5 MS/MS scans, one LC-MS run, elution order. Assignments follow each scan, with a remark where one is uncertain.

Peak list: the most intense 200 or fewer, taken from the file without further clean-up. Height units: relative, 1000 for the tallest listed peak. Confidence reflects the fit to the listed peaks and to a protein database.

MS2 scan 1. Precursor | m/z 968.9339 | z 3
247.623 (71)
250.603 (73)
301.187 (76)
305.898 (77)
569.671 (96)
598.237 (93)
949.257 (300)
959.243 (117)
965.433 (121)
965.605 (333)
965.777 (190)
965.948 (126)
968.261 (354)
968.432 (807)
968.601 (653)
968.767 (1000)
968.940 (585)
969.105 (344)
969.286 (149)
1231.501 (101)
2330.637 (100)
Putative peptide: unidentified

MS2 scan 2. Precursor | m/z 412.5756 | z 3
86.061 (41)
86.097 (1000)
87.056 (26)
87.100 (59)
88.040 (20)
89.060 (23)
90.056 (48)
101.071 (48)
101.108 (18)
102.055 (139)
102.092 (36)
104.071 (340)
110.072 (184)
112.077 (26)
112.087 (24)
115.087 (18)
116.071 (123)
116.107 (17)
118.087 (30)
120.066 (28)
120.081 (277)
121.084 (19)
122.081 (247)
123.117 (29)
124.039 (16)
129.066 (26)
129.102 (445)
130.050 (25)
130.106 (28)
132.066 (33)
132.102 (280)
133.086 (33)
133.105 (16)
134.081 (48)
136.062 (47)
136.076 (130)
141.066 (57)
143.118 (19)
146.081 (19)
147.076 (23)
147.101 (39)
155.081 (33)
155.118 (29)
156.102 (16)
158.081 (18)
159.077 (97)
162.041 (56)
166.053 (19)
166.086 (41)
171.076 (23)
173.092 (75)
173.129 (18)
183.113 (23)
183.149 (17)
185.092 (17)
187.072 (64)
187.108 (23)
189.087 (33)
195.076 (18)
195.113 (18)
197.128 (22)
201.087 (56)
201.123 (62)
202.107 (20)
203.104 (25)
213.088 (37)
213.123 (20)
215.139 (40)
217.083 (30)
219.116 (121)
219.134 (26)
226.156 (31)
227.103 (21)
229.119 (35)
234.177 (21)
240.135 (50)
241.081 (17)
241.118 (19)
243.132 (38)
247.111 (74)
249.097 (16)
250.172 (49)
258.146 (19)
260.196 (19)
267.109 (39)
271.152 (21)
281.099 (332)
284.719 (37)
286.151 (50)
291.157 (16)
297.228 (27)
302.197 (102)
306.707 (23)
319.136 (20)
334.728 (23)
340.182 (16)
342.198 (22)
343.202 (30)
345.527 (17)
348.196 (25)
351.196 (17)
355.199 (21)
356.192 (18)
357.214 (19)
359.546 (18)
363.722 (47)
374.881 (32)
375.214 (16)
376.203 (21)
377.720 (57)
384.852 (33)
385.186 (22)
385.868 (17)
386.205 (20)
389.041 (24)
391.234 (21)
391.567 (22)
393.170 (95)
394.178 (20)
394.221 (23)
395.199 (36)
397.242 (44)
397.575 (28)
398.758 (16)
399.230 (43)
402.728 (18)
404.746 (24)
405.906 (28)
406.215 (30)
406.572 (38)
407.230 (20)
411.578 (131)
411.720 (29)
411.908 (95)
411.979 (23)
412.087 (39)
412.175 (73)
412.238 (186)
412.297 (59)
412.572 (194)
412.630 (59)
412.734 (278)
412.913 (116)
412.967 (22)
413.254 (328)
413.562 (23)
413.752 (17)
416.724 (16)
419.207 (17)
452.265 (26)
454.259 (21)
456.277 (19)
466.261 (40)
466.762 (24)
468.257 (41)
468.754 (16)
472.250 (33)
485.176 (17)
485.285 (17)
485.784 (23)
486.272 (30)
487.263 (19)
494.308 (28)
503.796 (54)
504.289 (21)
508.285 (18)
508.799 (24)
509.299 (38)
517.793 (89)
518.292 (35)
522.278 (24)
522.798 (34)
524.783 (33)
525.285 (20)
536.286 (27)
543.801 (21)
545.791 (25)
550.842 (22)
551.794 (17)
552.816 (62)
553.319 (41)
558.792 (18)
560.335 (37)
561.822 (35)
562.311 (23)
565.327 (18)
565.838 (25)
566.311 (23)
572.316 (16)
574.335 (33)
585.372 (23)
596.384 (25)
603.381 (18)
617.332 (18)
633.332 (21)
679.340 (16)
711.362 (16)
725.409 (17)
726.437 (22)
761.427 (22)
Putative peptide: RELSFKKGASL
Est. probability: 80%
Alternative assignments: -
What each peak is: 132.102: y1, 219.134: y2, 603.381: y6, 302.197: y6^2+, 286.151: b2, 399.230: b3, 486.272: b4, 633.332: b5, 761.427: b6, 509.299: b9^2+, 552.816: b10^2+, 201.123: y2-18, 585.372: y6-18, 468.257: b4-18, 543.801: b10-18^2+, 406.572: precursor-18^3+, 86.097: L/I immonium, 101.108: K immonium, 102.055: E immonium, 112.087: R-17 immonium, 120.081: F immonium, 87.100: L/I immonium isotope, 121.084: F immonium isotope, 133.105: y1 isotope, 553.319: b10^2+ isotope

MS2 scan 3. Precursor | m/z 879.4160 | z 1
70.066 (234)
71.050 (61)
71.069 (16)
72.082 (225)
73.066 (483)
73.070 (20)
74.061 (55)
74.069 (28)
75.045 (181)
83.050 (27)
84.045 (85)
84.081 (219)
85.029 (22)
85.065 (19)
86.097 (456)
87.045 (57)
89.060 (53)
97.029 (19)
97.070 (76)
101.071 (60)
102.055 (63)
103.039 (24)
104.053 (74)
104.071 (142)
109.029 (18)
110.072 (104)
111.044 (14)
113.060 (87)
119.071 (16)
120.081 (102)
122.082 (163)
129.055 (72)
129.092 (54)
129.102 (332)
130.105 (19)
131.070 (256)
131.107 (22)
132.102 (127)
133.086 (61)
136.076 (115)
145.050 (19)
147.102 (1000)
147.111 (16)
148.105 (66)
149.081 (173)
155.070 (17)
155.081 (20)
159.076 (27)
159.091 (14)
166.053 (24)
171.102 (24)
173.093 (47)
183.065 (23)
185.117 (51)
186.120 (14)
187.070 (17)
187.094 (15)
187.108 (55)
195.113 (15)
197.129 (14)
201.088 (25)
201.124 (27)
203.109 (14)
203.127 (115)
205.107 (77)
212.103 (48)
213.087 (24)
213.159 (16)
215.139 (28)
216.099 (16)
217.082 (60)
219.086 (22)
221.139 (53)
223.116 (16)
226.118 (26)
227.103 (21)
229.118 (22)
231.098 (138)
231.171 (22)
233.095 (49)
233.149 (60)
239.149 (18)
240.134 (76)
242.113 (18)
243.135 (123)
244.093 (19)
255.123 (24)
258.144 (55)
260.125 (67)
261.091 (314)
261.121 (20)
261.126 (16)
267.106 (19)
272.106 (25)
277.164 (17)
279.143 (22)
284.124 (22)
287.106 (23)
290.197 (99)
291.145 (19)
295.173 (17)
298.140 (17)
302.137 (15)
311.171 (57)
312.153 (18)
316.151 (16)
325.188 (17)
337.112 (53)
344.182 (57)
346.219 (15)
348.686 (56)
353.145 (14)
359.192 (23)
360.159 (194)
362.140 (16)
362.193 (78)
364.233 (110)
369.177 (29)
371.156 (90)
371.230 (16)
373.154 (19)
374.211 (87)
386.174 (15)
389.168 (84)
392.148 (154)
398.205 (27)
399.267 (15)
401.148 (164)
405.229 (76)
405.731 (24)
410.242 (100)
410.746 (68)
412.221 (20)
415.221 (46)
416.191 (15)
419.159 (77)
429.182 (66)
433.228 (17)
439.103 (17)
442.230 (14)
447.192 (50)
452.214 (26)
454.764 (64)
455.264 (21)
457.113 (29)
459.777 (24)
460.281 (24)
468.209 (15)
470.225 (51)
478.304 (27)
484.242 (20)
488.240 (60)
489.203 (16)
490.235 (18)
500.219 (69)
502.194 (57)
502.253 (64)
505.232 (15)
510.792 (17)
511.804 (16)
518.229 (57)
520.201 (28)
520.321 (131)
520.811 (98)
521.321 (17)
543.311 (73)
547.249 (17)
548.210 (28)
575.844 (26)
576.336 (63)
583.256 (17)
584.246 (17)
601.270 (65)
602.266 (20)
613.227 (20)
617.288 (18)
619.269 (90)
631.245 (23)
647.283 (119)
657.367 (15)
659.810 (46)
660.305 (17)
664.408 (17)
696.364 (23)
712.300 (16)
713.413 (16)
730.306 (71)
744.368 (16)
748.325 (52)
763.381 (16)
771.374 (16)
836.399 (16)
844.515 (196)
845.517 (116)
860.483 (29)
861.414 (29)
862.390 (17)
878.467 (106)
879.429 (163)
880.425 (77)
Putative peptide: MEVSAETL
Est. probability: 95%
Alternative assignments: -
Source protein: Pleckstrin homology domain-containing family G member 6 (PLEKHG6, Q3KR16)
What each peak is: 132.102: y1, 233.149: y2, 362.193: y3, 433.228: y4, 261.091: b2, 360.159: b3, 447.192: b4, 518.229: b5, 748.325: b7, 215.139: y2-18, 344.182: y3-18, 415.221: y4-18, 502.253: y5-18, 429.182: b4-18, 500.219: b5-18, 730.306: b7-18, 233.095: a2, 490.235: a5, 862.390: precursor-17, 240.134: int VSA-18, 258.144: int VSA, 284.124: int AET-18, 298.140: int EVS-18, 302.137: int AET, 316.151: int EVS, 389.168: int SAET, 72.082: V immonium, 74.061: T immonium, 84.045: E-18 immonium, 86.097: L/I immonium, 102.055: E immonium, 104.053: M immonium

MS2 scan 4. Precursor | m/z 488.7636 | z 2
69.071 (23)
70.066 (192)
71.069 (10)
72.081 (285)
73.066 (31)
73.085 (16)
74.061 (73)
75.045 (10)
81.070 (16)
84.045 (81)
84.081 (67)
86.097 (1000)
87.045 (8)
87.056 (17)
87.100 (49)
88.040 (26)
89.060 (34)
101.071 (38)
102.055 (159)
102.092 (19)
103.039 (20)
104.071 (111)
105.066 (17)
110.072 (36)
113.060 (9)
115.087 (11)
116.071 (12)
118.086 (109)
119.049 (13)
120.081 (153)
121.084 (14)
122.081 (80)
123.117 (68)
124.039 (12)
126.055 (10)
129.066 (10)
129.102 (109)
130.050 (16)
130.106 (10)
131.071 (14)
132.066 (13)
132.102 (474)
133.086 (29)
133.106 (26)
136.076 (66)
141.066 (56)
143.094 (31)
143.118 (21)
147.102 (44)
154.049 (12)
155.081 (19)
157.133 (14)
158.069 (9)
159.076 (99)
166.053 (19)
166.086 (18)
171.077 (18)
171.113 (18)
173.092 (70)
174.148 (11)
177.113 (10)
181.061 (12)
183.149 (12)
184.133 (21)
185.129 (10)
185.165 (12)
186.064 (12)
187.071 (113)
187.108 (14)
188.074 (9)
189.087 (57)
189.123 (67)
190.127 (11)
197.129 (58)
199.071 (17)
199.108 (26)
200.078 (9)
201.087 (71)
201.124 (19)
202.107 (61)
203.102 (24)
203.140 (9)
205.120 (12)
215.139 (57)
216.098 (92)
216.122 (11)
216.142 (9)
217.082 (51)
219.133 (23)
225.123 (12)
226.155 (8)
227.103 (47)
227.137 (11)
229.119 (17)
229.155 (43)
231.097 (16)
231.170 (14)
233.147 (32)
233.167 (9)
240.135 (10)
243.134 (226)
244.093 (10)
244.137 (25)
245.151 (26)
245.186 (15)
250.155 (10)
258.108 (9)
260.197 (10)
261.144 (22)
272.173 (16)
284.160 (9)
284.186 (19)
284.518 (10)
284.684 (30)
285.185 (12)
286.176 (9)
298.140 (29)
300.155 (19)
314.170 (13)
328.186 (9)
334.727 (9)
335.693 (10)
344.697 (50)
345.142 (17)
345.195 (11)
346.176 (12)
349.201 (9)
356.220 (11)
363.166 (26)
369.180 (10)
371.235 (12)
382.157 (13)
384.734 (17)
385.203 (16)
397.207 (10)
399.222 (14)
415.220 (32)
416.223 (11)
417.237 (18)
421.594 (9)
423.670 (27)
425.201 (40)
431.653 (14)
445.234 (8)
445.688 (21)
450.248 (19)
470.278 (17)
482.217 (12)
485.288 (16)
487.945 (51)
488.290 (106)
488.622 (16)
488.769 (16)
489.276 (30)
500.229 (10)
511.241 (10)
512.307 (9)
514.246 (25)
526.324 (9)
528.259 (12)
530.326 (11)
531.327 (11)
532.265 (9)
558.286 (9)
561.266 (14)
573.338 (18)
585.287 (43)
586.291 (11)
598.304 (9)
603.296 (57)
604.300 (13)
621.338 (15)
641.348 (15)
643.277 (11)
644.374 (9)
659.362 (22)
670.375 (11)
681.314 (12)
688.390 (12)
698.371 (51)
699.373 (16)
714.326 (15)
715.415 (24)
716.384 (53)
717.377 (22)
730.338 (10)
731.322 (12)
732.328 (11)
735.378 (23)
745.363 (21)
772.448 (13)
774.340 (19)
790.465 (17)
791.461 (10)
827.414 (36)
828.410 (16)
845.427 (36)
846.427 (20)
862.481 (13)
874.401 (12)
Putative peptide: unidentified

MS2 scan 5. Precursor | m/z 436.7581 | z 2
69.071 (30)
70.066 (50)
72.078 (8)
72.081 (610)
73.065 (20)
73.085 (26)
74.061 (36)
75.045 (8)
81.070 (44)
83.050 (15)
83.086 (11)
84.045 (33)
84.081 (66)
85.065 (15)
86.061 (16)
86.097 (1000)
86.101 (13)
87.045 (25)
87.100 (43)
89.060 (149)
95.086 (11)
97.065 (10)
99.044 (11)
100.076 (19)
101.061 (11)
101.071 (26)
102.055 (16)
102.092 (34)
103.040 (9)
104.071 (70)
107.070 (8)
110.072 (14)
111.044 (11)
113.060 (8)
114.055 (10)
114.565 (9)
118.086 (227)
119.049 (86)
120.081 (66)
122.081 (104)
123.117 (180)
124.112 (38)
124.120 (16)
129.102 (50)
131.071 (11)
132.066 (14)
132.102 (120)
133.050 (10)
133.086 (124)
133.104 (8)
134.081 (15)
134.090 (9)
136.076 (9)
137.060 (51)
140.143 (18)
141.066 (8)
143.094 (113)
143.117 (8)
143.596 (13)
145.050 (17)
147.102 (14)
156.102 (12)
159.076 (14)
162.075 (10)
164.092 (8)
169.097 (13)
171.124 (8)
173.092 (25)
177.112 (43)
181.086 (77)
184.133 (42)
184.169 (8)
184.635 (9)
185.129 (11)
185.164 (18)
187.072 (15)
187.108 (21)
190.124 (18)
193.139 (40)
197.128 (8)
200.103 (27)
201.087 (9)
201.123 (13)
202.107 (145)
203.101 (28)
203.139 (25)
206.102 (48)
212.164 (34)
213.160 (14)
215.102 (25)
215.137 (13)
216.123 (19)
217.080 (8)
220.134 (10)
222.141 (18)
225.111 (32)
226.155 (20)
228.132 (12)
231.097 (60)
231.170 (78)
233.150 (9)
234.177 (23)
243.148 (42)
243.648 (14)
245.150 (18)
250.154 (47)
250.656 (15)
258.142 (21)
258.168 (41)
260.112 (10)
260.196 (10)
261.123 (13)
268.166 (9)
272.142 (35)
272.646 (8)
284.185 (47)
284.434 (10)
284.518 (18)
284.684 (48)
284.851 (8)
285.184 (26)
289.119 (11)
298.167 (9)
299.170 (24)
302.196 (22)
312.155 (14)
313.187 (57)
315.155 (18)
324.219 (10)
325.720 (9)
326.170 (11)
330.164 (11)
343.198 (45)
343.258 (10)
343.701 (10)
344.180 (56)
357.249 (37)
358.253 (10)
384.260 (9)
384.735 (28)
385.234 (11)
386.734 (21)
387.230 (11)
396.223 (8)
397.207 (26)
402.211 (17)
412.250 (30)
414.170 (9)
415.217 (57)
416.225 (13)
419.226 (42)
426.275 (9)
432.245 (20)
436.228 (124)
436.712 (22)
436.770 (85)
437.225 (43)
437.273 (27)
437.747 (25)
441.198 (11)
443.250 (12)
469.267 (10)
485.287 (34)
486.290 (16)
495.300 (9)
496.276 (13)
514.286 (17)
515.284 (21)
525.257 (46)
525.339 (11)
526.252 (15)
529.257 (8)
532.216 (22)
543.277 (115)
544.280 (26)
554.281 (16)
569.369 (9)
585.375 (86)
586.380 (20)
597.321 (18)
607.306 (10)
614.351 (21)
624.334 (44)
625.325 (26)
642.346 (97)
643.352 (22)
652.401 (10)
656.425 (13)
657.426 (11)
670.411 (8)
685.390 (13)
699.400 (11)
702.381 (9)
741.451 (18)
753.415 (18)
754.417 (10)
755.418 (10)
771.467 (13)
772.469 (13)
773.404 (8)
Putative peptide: TELAQVIV
Est. probability: 90%
Alternative assignments: -
Source protein: Cytokine-like nuclear factor N-PAC (GLYR1, Q49A26)
What each peak is: 118.086: y1, 231.170: y2, 771.467: y7, 231.097: b2, 344.180: b3, 415.217: b4, 543.277: b5, 642.346: b6, 100.076: y1-18, 213.160: y2-18, 326.170: b3-18, 397.207: b4-18, 526.252: b5-17, 624.334: b6-18, 625.325: b6-17, 74.061: a1, 203.101: a2, 515.284: a5, 614.351: a6, 185.129: int LA, 200.103: int AQ, 228.132: int QV, 299.170: int AQV, 313.187: int LAQ, 72.081: V immonium, 84.045: E-18 immonium, 86.097: L/I immonium, 101.071: Q immonium, 102.055: E immonium, 73.085: V immonium isotope, 87.100: L/I immonium isotope, 416.225: b4 isotope, 544.280: b5 isotope, 643.352: b6 isotope, 772.469: y7 isotope

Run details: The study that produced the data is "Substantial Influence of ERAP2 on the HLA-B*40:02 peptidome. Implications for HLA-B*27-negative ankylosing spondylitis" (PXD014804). The biological material was derived from Homo sapiens. Recorded for this sample: strain: HMy2.C1R transfected with HLA-B*40:02; material: B lymphoblastoid cells; extract: HLA class I-bound peptides (W6/32 immunoaffinity, acid elution). The peptides were measured without protease digestion. Spectra were acquired by HCD fragmentation; the instrument was Q Exactive.